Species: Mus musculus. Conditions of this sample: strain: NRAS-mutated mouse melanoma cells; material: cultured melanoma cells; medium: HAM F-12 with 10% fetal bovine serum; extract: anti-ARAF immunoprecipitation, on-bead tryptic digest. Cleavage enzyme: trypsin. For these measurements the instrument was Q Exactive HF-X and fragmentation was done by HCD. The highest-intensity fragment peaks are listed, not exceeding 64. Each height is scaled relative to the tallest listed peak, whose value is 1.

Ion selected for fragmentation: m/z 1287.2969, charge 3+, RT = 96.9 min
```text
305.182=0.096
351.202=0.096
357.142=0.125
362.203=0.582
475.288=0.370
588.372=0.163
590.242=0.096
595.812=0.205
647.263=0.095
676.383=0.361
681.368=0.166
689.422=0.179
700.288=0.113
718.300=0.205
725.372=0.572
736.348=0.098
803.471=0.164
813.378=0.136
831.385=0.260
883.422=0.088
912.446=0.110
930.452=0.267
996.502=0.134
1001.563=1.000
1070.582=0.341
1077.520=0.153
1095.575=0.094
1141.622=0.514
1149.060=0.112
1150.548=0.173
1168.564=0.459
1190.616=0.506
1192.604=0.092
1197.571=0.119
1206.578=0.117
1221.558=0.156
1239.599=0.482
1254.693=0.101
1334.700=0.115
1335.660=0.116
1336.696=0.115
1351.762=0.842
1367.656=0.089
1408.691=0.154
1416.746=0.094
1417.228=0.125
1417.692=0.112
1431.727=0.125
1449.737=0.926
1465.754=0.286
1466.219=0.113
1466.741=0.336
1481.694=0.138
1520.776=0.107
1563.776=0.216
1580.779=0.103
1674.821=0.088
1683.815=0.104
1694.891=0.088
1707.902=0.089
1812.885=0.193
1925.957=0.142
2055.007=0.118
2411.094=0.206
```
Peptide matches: {"ADTSSQGALVFLSKDYEIENQNPLAS[Phospho]PTNTLLGSAK": 0.98}
Calculated monoisotopic mass: 3858.8565 Da; Matched intensity: 77%; Bonds covered: 23 of 35; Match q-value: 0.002; Taxon: Mus musculus; Neutral mass: 3858.869 Da; Residues the ladder does not order: A1-Q6, S13-D15, N20-Q21, P23-L24, P27-T28, S34-K36
Peak labels: 305.182 = y3; 362.203 = y4; 475.288 = y5; 588.372 = y6; 689.422 = y7; 803.471 = y8; 1001.563 = y10; 1168.564 = y11; 1239.599 = y12; 1449.737 = y14; 725.372 = y14²⁺; 1563.776 = y15; 590.242 = b6; 647.263 = b7; 718.300 = b8; 831.385 = b9; 930.452 = b10; 1077.520 = b11; 1190.616 = b12; 1520.776 = b15; 1683.815 = b16; 1812.885 = b17; 1925.957 = b18; 2055.007 = b19; 1149.060 = b21²⁺; 1070.582 = y11-H3PO4; 1150.548 = y11-H2O; 1141.622 = y12-H3PO4; 1254.693 = y13-H3PO4; 1351.762 = y14-H3PO4; 1431.727 = y14-H2O; 676.383 = y14-H3PO4²⁺; 1674.821 = y16-NH3; 1707.902 = y17-H3PO4; 1416.746 = y26-H3PO4²⁺; 357.142 = b4-H2O; 700.288 = b8-H2O; 813.378 = b9-H2O; 912.446 = b10-H2O; 1197.571 = b22-NH3²⁺